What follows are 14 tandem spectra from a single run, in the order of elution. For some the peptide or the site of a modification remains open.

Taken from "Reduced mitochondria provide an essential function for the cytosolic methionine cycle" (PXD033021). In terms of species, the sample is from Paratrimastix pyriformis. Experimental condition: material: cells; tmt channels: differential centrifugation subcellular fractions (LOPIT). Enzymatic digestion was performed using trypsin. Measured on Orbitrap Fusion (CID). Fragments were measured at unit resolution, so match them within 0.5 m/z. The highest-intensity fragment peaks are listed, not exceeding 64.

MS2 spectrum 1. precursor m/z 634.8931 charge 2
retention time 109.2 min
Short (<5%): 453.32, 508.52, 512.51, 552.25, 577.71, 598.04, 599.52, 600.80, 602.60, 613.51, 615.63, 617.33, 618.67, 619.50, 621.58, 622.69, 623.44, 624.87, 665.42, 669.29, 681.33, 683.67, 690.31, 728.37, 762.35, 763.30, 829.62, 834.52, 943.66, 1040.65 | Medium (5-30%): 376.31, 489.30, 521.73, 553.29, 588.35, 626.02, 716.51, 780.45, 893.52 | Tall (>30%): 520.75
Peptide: DIPNLQVIK(+229.16)
Match confidence: 99%
Explained intensity: 78%; Cleavages seen: 5 of 8
Annotation:
m/z 376.31: y1
m/z 489.30: y2
m/z 588.35: y3
m/z 716.51: y4
m/z 1040.65: y7
m/z 520.75: y7^2
m/z 553.29: b5
m/z 681.33: b6
m/z 780.45: b7
m/z 893.52: b8
m/z 626.02: prec-18^2

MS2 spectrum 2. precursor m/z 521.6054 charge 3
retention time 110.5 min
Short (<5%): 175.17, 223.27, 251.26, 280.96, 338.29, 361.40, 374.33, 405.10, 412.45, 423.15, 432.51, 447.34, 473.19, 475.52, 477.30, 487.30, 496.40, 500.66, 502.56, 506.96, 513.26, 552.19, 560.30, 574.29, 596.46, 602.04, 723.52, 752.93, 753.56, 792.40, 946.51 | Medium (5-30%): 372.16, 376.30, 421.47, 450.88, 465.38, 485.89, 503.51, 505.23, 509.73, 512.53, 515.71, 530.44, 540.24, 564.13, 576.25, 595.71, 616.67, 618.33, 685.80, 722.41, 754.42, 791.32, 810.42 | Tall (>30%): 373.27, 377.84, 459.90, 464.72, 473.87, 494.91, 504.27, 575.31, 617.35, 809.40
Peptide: (+229.16)-MVN(+0.98)FSHIMPTR
Match confidence: 99%
Explained intensity: 77%; Cleavages seen: 9 of 10
Annotation:
m/z 175.17: y1
m/z 373.27: y3
m/z 504.27: y4
m/z 617.35: y5
m/z 754.42: y6
m/z 377.84: y6^2
m/z 421.47: y7^2
m/z 494.91: y8^2
m/z 552.19: y9^2
m/z 602.04: y10^2
m/z 575.31: b3
m/z 722.41: b4
m/z 809.40: b5
m/z 946.51: b6
m/z 473.87: b6^2
m/z 530.44: b7^2
m/z 595.71: b8^2
m/z 485.89: y8-18^2
m/z 791.32: b5-18
m/z 464.72: b6-18^2
m/z 515.71: prec-18^3
m/z 374.33: y3 M+1
m/z 505.23: y4 M+1
m/z 576.25: b3 M+1
m/z 618.33: y5 M+1
m/z 723.52: b4 M+1
m/z 810.42: b5 M+1

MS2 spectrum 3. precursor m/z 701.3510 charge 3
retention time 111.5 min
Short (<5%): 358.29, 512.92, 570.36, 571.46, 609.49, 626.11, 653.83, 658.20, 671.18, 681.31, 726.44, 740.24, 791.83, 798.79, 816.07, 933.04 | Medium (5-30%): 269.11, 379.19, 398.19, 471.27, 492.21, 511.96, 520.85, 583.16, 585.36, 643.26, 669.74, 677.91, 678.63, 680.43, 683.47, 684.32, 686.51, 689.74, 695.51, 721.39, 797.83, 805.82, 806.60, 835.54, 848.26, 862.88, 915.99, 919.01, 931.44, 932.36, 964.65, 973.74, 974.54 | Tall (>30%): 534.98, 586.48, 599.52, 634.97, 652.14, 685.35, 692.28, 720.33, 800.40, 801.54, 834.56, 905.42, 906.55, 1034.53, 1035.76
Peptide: (+229.16)-QLVDN(+0.98)MHEANPMLGFR
Match confidence: 95%
Explained intensity: 73%; Cleavages seen: 14 of 15
Annotation:
m/z 379.19: y3
m/z 492.21: y4
m/z 720.33: y6
m/z 834.56: y7
m/z 905.42: y8
m/z 1034.53: y9
m/z 586.48: y10^2
m/z 652.14: y11^2
m/z 358.29: b1
m/z 471.27: b2
m/z 570.36: b3
m/z 685.35: b4
m/z 800.40: b5
m/z 931.44: b6
m/z 534.98: b7^2
m/z 599.52: b8^2
m/z 634.97: b9^2
m/z 692.28: b10^2
m/z 740.24: b11^2
m/z 805.82: b12^2
m/z 964.65: b15^2
m/z 643.26: y11-17^2 or y11-18^2
m/z 695.51: prec-18^3
m/z 721.39: y6 M+1
m/z 801.54: b5 M+1
m/z 835.54: y7 M+1
m/z 932.36: b6 M+1

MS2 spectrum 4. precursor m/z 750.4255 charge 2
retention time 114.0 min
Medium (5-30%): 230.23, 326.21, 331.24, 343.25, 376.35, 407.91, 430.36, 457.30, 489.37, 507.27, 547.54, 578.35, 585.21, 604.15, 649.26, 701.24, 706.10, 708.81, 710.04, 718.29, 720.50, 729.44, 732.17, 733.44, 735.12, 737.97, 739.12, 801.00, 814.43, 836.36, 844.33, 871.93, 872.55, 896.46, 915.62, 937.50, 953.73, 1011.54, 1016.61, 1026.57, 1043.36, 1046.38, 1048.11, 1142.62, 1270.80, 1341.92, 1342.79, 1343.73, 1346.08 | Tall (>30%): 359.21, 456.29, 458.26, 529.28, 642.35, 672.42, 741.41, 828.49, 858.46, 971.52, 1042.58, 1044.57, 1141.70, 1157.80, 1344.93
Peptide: (+229.16)-EVAIWSQ(+0.98)IPAR
Match confidence: 99%
Explained intensity: 56%; Cleavages seen: 8 of 10
Annotation:
m/z 343.25: y3
m/z 456.29: y4
m/z 585.21: y5
m/z 672.42: y6
m/z 858.46: y7
m/z 971.52: y8
m/z 1042.58: y9
m/z 1141.70: y10
m/z 359.21: b1
m/z 458.26: b2
m/z 529.28: b3
m/z 642.35: b4
m/z 828.49: b5
m/z 915.62: b6
m/z 1044.57: b7
m/z 326.21: y3-17
m/z 1026.57: b7-18
m/z 331.24: a1
m/z 430.36: a2
m/z 1016.61: a7
m/z 741.41: prec-18^2
m/z 457.30: y4 M+1
m/z 1142.62: y10 M+1

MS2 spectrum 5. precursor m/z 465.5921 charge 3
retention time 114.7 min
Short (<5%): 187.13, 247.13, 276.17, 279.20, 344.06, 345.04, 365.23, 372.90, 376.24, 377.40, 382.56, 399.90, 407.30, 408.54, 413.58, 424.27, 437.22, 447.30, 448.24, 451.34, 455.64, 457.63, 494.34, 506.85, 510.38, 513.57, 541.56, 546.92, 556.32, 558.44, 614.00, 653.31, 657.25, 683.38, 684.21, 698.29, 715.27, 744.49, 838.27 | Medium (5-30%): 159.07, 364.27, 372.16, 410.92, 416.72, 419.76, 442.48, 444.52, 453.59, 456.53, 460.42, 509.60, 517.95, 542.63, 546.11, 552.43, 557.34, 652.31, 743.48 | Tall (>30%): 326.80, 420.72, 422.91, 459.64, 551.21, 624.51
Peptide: (+229.16)-TILWTGEW(+3.99)R
Match confidence: 85%
Explained intensity: 54%; Cleavages seen: 4 of 8
Annotation:
m/z 494.34: y3
m/z 551.21: y4
m/z 652.31: y5
m/z 326.80: y5^2
m/z 419.76: y6^2
m/z 557.34: b3
m/z 743.48: b4
m/z 372.16: b4^2
m/z 422.91: b5^2
m/z 451.34: b6^2
m/z 442.48: b6-18^2
m/z 459.64: prec-18^3
m/z 159.07: immonium W
m/z 558.44: b3 M+1
m/z 653.31: y5 M+1
m/z 744.49: b4 M+1

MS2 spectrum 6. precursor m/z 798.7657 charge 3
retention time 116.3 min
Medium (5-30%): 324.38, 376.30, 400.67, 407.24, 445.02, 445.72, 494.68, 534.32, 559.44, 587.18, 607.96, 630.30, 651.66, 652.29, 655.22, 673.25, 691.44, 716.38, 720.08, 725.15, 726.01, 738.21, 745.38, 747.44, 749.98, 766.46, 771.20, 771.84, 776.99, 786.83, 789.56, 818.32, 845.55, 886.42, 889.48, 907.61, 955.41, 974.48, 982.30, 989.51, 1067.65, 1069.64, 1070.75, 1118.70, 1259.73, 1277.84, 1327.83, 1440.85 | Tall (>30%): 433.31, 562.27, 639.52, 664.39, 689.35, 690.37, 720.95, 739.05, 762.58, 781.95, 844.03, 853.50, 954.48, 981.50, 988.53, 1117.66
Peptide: (+229.16)-ADETTAAVEPILTYQQ(+0.98)GK(+229.16)
Match confidence: 95%
Explained intensity: 64%; Cleavages seen: 13 of 17
Annotation:
m/z 376.30: y1
m/z 433.31: y2
m/z 562.27: y3
m/z 690.37: y4
m/z 853.50: y5
m/z 954.48: y6
m/z 1067.65: y7
m/z 534.32: y7^2
m/z 1277.84: y9
m/z 639.52: y9^2
m/z 747.44: b5
m/z 818.32: b6
m/z 889.48: b7
m/z 988.53: b8
m/z 1117.66: b9
m/z 559.44: b9^2
m/z 607.96: b10^2
m/z 1327.83: b11
m/z 664.39: b11^2
m/z 1440.85: b12
m/z 720.95: b12^2
m/z 771.84: b13^2
m/z 981.50: b16^2
m/z 1259.73: y9-18
m/z 762.58: b13-18^2
m/z 844.03: b14-18^2
m/z 691.44: y4 M+1
m/z 955.41: y6 M+1
m/z 989.51: b8 M+1
m/z 1118.70: b9 M+1

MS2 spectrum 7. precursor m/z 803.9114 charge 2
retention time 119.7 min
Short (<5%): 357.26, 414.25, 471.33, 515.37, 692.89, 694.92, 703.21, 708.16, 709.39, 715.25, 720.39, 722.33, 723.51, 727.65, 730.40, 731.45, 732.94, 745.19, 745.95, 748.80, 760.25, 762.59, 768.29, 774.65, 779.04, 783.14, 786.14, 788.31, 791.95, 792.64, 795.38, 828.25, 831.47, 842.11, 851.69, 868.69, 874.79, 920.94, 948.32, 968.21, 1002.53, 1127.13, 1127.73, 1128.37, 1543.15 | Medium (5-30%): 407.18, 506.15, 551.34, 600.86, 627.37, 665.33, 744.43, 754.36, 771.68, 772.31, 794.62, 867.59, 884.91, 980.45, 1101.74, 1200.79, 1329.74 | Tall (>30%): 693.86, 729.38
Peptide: (+229.16)-LQGVSC(+57.02)QVVEGAM
Match confidence: 99%
Explained intensity: 16%; Cleavages seen: 6 of 12
Annotation:
m/z 407.18: y4
m/z 506.15: y5
m/z 980.45: y9
m/z 471.33: b2
m/z 627.37: b4
m/z 1002.53: b7
m/z 1101.74: b8
m/z 1200.79: b9
m/z 1329.74: b10

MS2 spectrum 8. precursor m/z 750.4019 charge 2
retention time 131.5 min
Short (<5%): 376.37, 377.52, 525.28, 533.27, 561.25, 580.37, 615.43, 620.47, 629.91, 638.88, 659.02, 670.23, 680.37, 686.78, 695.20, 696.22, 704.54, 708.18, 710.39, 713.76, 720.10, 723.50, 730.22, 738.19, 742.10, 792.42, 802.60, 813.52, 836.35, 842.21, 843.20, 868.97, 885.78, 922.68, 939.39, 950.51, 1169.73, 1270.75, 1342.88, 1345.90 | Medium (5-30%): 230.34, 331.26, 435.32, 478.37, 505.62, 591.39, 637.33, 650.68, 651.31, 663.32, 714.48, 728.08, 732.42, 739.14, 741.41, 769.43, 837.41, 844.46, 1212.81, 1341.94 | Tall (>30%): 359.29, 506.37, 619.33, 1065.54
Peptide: (+229.16)-TTEFELDFLR
Match confidence: 99%
Explained intensity: 19%; Cleavages seen: 6 of 9
Annotation:
m/z 435.32: y3
m/z 663.32: y5
m/z 792.42: y6
m/z 1169.73: y9
m/z 331.26: b1
m/z 561.25: b3
m/z 837.41: b5
m/z 950.51: b6
m/z 1065.54: b7
m/z 680.37: a4
m/z 741.41: prec-18^2

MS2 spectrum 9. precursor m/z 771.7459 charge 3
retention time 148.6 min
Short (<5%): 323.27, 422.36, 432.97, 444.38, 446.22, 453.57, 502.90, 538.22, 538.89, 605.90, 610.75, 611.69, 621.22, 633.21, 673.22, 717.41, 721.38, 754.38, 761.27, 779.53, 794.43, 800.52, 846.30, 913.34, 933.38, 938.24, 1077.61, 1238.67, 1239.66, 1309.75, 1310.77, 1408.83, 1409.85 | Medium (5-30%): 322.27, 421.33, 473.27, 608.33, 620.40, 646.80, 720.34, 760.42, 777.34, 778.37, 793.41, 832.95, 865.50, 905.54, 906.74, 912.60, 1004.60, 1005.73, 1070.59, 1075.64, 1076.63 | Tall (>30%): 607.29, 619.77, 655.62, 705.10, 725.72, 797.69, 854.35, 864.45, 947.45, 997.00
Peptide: (+229.16)-TIYGEAPNYAVQGLWVFR
Match confidence: 99%
Explained intensity: 79%; Cleavages seen: 10 of 17
Annotation:
m/z 322.27: y2
m/z 421.33: y3
m/z 607.29: y4
m/z 720.34: y5
m/z 777.34: y6
m/z 905.54: y7
m/z 1004.60: y8
m/z 502.90: y8^2
m/z 725.72: y12^2
m/z 444.38: b2
m/z 793.41: b5
m/z 864.45: b6
m/z 1309.75: b10
m/z 655.62: b10^2
m/z 1408.83: b11
m/z 705.10: b11^2
m/z 797.69: b13^2
m/z 947.45: b15^2
m/z 997.00: b16^2
m/z 619.77: y10^2 or b9^2
m/z 854.35: y15^2 or b14^2
m/z 1075.64: b8 or y9
m/z 422.36: y3 M+1
m/z 608.33: y4 M+1
m/z 721.38: y5 M+1
m/z 794.43: b5 M+1
m/z 865.50: b6 M+1
m/z 1310.77: b10 M+1
m/z 1409.85: b11 M+1

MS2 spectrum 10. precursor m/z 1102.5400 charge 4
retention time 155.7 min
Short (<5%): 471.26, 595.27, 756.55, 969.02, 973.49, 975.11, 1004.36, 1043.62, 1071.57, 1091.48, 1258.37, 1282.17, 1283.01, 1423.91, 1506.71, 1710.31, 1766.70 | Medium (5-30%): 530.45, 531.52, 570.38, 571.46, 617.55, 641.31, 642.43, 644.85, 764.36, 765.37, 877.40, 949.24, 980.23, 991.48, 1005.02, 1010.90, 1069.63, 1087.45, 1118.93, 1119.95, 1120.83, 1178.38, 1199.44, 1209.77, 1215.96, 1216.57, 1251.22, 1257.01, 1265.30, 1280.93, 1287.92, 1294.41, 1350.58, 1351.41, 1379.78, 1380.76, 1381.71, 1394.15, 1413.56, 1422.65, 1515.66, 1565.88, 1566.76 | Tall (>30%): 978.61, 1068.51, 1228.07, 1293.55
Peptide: (+229.16)-QLVAN(+0.98)GC(+57.02)M(+15.99)C(+57.02)VGEGSNMGC(+57.02)TPEAIEVLQHAGLLFSPGK(+229.16)
Match confidence: 55%
Alternatives: (+229.16)-QLVAN(+0.98)GC(+57.02)MC(+57.02)VGEGSNM(+15.99)GC(+57.02)TPEAIEVLQHAGLLFSPGK(+229.16) (20%)
The site of the modification is ambiguous.
Annotation (best match):
m/z 530.45: y3
m/z 617.55: y4
m/z 764.36: y5
m/z 1068.51: y18^2
m/z 991.48: y26^3
m/z 471.26: b2
m/z 570.38: b3
m/z 756.55: b5
m/z 973.49: b7
m/z 1379.78: b10
m/z 1565.88: b12
m/z 1118.93: y9 or y19^2
m/z 531.52: y3 M+1
m/z 571.46: b3 M+1
m/z 765.37: y5 M+1
m/z 1380.76: b10 M+1
m/z 1566.76: b12 M+1

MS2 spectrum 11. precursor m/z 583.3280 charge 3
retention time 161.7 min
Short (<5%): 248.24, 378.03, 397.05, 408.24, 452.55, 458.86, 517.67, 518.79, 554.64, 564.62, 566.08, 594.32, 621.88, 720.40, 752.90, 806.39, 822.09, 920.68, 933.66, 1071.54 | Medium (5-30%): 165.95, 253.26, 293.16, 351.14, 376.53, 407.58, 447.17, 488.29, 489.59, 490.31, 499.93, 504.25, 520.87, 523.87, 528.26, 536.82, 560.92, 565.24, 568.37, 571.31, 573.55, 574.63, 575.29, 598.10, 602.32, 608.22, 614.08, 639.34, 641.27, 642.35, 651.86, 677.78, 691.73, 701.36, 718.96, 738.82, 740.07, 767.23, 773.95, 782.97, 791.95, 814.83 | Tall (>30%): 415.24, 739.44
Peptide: (+229.16)-TEIQLQEPLTISF
Match confidence: 90%
Explained intensity: 19%; Cleavages seen: 7 of 12
Annotation:
m/z 165.95: y1
m/z 253.26: y2
m/z 806.39: y7
m/z 701.36: b4
m/z 1071.54: b7
m/z 641.27: b9^2
m/z 691.73: b10^2
m/z 791.95: b12^2
m/z 739.44: b11-18^2

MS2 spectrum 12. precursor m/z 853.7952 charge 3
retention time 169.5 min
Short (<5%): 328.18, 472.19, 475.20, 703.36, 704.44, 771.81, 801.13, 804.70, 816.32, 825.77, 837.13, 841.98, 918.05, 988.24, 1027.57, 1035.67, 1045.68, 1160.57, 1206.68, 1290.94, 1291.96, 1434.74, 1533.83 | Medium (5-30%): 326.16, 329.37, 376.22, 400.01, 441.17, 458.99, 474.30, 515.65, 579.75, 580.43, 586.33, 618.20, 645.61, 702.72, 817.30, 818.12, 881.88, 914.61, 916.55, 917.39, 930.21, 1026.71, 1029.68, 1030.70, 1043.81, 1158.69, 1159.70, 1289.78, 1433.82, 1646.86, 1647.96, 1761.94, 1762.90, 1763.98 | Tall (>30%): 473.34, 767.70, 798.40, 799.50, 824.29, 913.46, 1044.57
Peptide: (+229.16)-VPYDIVLEMDEIN(+0.98)PDLPK(+229.16)
Match confidence: 99%
Explained intensity: 73%; Cleavages seen: 13 of 17
Annotation:
m/z 376.22: y1
m/z 473.34: y2
m/z 586.33: y3
m/z 798.40: y5
m/z 400.01: y5^2
m/z 913.46: y6
m/z 1026.71: y7
m/z 329.37: b1
m/z 817.30: b5
m/z 916.55: b6
m/z 1029.68: b7
m/z 515.65: b7^2
m/z 1158.69: b8
m/z 579.75: b8^2
m/z 1289.78: b9
m/z 645.61: b9^2
m/z 1533.83: b11
m/z 767.70: b11^2
m/z 1646.86: b12
m/z 824.29: b12^2
m/z 1761.94: b13
m/z 930.21: b14^2
m/z 1043.81: b16^2
m/z 474.30: y2 M+1
m/z 799.50: y5 M+1
m/z 914.61: y6 M+1
m/z 917.39: b6 M+1
m/z 1027.57: y7 M+1
m/z 1030.70: b7 M+1
m/z 1159.70: b8 M+1
m/z 1290.94: b9 M+1

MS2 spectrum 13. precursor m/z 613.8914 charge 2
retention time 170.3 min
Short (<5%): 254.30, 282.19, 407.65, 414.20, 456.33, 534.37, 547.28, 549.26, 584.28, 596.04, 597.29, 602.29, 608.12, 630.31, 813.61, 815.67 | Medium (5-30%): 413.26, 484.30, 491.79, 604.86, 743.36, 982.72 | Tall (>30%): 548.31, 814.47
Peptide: (+229.16)-VVAMIAPAIL
Match confidence: 90%
Explained intensity: 36%; Cleavages seen: 4 of 9
Annotation:
m/z 413.26: y4
m/z 484.30: y5
m/z 630.31: b4
m/z 743.36: b5
m/z 814.47: b6
m/z 982.72: b8
m/z 604.86: prec-18^2
m/z 414.20: y4 M+1
m/z 815.67: b6 M+1

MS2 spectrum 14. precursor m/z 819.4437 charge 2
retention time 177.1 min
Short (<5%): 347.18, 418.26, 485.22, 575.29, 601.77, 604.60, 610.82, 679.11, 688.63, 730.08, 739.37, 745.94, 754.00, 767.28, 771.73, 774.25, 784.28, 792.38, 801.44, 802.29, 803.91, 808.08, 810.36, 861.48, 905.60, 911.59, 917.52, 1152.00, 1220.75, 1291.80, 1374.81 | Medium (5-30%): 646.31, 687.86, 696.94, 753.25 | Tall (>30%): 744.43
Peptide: (+229.16)-LAAC(+57.02)FIDSLATLN
Match confidence: 90%
Explained intensity: 8%; Cleavages seen: 3 of 12
Annotation:
m/z 347.18: y3
m/z 418.26: y4
m/z 905.60: b6
m/z 1220.75: b9
m/z 1291.80: b10
m/z 810.36: prec-18^2